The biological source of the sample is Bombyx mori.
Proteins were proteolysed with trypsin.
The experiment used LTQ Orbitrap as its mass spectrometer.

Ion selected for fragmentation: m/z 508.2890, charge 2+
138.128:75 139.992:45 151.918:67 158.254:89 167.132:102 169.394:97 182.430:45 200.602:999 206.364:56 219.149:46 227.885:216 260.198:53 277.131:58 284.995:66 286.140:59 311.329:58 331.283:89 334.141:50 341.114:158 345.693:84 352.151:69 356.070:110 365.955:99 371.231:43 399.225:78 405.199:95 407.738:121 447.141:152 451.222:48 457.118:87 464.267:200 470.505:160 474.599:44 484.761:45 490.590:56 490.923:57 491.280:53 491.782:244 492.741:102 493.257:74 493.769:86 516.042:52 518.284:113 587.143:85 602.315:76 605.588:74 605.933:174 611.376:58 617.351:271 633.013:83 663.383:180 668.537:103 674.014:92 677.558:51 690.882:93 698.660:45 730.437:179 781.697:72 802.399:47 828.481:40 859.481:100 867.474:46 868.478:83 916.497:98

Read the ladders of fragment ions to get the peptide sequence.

A neutral mass of 1014.563 Da follows from the precursor at m/z 508.2890 with charge 2+.

y series (read from the C-terminus; start 19.018, water plus a proton):
y 405.199: +386.181 = an unassigned stretch
y 518.284: +113.085 = L/I
y 617.351: +99.067 = V
y 730.437: +113.086 = L/I
y 859.481: +129.044 = E
y 916.497: +57.016 = G
Last y ion to MH+: 99.07 = V

From a start of one proton (1.007), the b ions read from the N-terminal end:
b 286.140: +285.133 = a mass that would fit E + R, or V + W
b 399.225: +113.085 = L/I
b 611.376: +212.151 = a mass that would fit L/I + V
Subtract the last b ion from the whole peptide (MH+, less water): 386.18 = an unassigned stretch

That gives VGELVL[386.181]; these steps do not settle the rest. Leu and Ile weigh the same, so both are written L.

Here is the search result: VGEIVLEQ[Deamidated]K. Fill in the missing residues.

EQ[Deamidated]K weighs 386.180, for the gap of 386.181.
Total: 1014.560 Da calculated, 1014.563 Da from the precursor.

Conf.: 98%
Ions assigned: [(617.351, "y5"), (730.437, "y6"), (518.284, "y4"), (859.481, "y7"), (916.497, "y8"), (405.199, "y3"), (399.225, "b4"), (286.140, "b3"), (611.376, "b6"), (371.231, "a4")]